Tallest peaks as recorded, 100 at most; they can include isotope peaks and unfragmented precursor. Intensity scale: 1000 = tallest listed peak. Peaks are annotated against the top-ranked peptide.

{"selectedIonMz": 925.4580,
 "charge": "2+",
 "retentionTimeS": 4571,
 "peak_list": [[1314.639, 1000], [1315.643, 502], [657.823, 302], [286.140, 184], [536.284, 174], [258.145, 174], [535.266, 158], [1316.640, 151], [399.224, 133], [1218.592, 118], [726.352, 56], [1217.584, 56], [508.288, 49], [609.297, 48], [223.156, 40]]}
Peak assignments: 535.266 y_4, 1217.584 y_10, 609.297 y_10++, 1314.639 y_11, 657.823 y_11++, 726.352 y_12++, 286.140 b_2, 399.224 b_3, 536.284 b_4, 258.145 a_2, 508.288 a_4, 1315.643 y_11 iso1, 1316.640 y_11 iso2
Potential peptides:
1) [Carbamidomethyl]-DILHPPEVELDVTC[Carbamidomethyl]R (tentative, 40%)
Neutral mass: 1848.901 Da

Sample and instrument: Organism: Mus musculus. Recorded for this sample: material: soleus muscle fiber sarcoplasm, laser-microdissected; extract: tryptic digest. Protease for the digest: trypsin. What were the spectra measured on? Q Exactive.